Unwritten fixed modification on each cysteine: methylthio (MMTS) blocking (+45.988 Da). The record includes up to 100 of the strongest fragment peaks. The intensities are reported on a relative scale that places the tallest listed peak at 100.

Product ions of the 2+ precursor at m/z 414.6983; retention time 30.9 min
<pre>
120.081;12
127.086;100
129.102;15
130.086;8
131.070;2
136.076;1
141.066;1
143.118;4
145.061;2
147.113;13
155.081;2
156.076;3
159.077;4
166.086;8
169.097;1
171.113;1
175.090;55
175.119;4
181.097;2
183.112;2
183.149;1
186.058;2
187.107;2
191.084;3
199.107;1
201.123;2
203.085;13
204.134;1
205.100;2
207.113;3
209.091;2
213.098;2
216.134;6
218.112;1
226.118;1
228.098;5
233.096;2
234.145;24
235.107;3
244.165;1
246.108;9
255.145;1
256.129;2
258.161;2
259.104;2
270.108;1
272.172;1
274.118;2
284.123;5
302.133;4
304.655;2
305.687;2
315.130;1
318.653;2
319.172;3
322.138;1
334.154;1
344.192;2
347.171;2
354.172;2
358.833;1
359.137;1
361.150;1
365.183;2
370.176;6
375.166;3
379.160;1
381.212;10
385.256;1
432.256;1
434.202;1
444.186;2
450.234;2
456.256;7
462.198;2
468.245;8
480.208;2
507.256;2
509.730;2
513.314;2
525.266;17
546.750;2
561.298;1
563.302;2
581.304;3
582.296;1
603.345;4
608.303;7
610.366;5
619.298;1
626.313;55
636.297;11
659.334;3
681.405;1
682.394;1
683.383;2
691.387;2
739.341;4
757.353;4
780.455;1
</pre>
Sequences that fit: {"AMTGSFSK": 0.99}
Modified residues: none
Chemical formula: C35H57N9O12S
Calculated monoisotopic mass: 827.3847 Da
Matched intensity: 54%
Stretches of unproven order: none
Peak annotations: 147.113 [y1+]; 234.145 [y2+]; 381.212 [y3+]; 468.245 [y4+]; 525.266 [y5+]; 626.313 [y6+]; 757.353 [y7+]; 203.085 [b2+]; 361.150 [b4+]; 129.102 [y1-H2O+]; 130.086 [y1-NH3+]; 216.134 [y2-H2O+]; 450.234 [y4-H2O+]; 507.256 [y5-H2O+]; 608.303 [y6-H2O+]; 304.655 [y6-H2O++]; 739.341 [y7-H2O+]; 370.176 [y7-H2O++]; 175.090 [a2+]; 141.066 [int(TG-H2O)]; 145.061 [int(GS)]; 159.077 [int(TG)]; 205.100 [int(MT-CO)]; 207.113 [int(SF-CO)]; 228.098 [int(TGS-H2O)]; 233.096 [int(MT)]; 235.107 [int(SF)]; 246.108 [int(TGS)]; 322.138 [int(SFS)]; 379.160 [int(GSFS)]; 120.081 [immonium F]

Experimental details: Organism(s): Marchantia polymorpha. enzyme=trypsin. Fragment spectra were generated by HCD and measured on Orbitrap Exploris 480.